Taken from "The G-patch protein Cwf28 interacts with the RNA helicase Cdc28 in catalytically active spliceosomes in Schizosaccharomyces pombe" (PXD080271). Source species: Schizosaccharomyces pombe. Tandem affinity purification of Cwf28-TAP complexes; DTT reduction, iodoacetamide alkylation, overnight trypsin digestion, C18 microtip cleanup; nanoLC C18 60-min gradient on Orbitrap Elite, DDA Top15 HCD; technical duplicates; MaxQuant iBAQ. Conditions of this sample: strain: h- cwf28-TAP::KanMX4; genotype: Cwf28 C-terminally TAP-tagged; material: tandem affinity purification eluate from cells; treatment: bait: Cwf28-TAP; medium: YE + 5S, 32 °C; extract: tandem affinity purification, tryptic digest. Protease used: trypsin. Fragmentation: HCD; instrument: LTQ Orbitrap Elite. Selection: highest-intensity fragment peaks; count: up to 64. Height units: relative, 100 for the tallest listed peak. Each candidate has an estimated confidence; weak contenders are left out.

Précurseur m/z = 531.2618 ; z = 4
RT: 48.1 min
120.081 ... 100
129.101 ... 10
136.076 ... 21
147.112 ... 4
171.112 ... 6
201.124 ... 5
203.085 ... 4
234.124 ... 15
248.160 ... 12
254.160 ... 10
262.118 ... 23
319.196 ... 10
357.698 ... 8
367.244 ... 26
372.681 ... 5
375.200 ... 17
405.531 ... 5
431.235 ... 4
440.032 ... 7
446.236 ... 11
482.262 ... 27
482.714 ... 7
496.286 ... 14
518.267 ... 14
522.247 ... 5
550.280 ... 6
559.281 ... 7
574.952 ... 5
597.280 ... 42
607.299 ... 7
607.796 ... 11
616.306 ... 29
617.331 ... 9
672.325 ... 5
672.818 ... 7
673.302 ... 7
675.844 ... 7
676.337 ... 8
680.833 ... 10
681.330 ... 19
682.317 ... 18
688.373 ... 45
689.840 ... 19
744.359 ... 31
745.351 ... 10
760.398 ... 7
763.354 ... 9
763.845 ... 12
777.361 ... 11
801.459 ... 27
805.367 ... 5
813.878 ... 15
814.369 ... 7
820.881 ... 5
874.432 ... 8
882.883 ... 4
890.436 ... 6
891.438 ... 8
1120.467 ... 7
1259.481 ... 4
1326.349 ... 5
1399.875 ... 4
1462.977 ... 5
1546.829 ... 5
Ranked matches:
1. RPIETYNKDNFFDYATK: 0.99
PTMs: none
Theoretical neutral mass: 2121.0167 Da
Cleavages seen: 14 of 16
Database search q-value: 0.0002
Protein match: Pre-mRNA-splicing factor cwf11 (cwf11, O94508)
Position in protein: 897-913
Taxon: Schizosaccharomyces pombe
Neutral mass: 2121.018 Da
Residues whose order the peaks leave open: R1-P2, K8-D9
Fragment assignments:
y1: 147.112
y2: 248.160
y3: 319.196
y4: 482.262
y5: 597.280
y6: 744.359
y6^2: 372.681
y7: 891.438
y12^2: 763.354
y13^2: 813.878
b2: 254.160
b3: 367.244
b4: 496.286
b6: 760.398
b7: 874.432
b9^2: 559.281
b10^2: 616.306
b11^2: 689.840
b13^2: 820.881
y1-H2O: 129.101
y11-H2O^2: 672.818
y11-NH3^2: 673.302
y13-NH3^2: 805.367
b9-H2O^2: 550.280
b10-H2O^2: 607.299
b10-NH3^2: 607.796
b11-H2O^2: 680.833
b11-NH3^2: 681.330
internal-NF-CO: 234.124
internal-NF: 262.118
immonium F: 120.081
immonium Y: 136.076